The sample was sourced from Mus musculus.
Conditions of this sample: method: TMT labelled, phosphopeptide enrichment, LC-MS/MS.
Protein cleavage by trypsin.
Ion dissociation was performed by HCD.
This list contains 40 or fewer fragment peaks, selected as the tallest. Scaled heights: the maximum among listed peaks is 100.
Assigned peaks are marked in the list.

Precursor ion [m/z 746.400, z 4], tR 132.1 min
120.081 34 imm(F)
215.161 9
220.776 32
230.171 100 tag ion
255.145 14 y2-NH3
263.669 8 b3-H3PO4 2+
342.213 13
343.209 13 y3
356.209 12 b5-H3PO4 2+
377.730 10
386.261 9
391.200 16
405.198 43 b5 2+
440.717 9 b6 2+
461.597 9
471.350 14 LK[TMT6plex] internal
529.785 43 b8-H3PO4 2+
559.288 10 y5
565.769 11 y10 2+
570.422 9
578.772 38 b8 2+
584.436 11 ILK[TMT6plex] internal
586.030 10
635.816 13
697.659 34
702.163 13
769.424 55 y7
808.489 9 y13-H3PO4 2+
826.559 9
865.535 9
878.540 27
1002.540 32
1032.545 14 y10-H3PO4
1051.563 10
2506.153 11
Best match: [TMT6plex]-RAS[Phospho]GQAFELILK[TMT6plex]PPS[Phospho]PISEAPR
Confidence: strong
Modified residues: a TMT 6/10/11-plex tag on the N-terminus, phosphorylation on S3, a TMT 6/10/11-plex tag on K12 and phosphorylation on S15 | Calculated mass: 2981.5547 Da | Intensity explained: 61% | Backbone bonds with an ion: 7 of 21 | From protein: Stathmin-2 (Stmn2, P55821) | Taxon: Mus musculus | Order taken from the database: R1-Q5, F7-E8, L9-K12, P13-S15, P16-I17, S18-E19, A20-R22